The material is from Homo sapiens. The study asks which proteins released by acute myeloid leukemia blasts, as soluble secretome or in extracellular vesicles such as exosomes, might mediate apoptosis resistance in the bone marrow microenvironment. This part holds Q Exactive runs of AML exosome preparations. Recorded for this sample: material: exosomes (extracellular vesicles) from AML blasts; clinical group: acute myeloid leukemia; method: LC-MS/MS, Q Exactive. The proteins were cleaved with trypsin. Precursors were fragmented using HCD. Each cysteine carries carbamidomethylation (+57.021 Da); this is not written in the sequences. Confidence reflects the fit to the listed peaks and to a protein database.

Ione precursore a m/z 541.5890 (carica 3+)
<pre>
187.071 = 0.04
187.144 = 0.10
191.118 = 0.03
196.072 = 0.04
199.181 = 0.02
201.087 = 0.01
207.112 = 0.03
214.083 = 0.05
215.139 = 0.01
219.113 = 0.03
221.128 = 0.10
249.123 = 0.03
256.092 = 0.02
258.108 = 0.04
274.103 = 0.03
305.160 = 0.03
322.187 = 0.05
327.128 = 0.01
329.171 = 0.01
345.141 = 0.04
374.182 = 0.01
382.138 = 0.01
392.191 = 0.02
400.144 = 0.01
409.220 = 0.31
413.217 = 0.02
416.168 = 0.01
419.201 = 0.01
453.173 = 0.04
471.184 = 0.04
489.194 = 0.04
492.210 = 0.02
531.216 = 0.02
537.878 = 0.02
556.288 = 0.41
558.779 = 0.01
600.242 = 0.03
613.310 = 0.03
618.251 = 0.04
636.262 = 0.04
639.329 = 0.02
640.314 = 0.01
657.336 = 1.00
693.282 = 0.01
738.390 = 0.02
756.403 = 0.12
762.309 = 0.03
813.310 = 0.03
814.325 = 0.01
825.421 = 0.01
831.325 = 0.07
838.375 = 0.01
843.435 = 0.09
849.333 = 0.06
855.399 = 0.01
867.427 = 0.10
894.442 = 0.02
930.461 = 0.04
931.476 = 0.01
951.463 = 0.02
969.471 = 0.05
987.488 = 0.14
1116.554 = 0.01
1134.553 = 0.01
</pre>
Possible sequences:
- GSSGEAFGSSVTFSFR (confidence 99%)
Modifications: none
Calculated monoisotopic mass: 1621.7372 Da
Bond coverage: 9 of 15
Peak labels:
| m/z | ion |
|---|---|
| 657.336 | y5 |
| 556.288 | y4 |
| 409.220 | y3 |
| 987.488 | y9 |
| 756.403 | y6 |
| 221.128 | int. TF-CO |
| 843.435 | y7 |
| 849.333 | b10-H2O |
| 214.083 | b3-H2O |
| 322.187 | y2 |
| 969.471 | y9-H2O |
| 258.108 | int. GEA |
| 471.184 | b6-H2O |
| 489.194 | b6 |
| 187.071 | int. GE |
| 618.251 | b7-H2O |
| 930.461 | y8 |
| 345.141 | int. SGEA |
| 636.262 | b7 |
| 305.160 | y2-NH3 |
| 274.103 | int. SGE |
| 762.309 | b9-H2O |
| 191.118 | int. AF-CO |
| 249.123 | int. TF |
| 219.113 | int. AF |
| 256.092 | int. SGE-H2O |
| 413.217 | y7-H2O(2+) |
| 738.390 | y6-H2O |
| 392.191 | y3-NH3 |
| 639.329 | y5-H2O |
| 400.144 | b5-H2O |
| 1116.554 | y10-H2O |
| 201.087 | int. EA |
| 1134.553 | y10 |
| 693.282 | b8 |
| 640.314 | y5-NH3 |
| 825.421 | y7-H2O |
| 558.779 | y10-H2O(2+) |
| 329.171 | y5(2+) |